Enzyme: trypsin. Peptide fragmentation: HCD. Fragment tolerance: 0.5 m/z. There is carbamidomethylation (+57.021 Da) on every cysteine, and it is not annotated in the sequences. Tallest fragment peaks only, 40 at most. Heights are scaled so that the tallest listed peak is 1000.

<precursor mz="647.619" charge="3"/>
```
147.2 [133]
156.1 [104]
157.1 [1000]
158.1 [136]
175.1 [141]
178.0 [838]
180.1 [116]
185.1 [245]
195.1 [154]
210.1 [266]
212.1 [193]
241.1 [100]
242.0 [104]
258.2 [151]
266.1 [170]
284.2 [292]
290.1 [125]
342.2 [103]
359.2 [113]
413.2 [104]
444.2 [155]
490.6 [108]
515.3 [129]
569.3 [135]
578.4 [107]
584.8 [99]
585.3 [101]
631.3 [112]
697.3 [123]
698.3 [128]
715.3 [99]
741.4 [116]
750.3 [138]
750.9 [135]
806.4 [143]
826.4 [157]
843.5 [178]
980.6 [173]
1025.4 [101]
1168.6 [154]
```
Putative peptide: AIQETDDTSHQEAACHK 0.99
Chemical formula: C77H121N25O32S
Matched intensity: 50%
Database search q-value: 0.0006
Marked peaks: y1+ (147.2); y2+ (284.2); y3+ (444.2); y4+ (515.3); y4++ (258.2); y6+ (715.3); y7+ (843.5); y8+ (980.6); y8++ (490.6); y10+ (1168.6); y10++ (584.8); y13++ (750.3); b2+ (185.1); y5-NH3+ (569.3); y6-H2O+ (697.3); y6-NH3+ (698.3); y7-NH3+ (826.4); a2+ (157.1)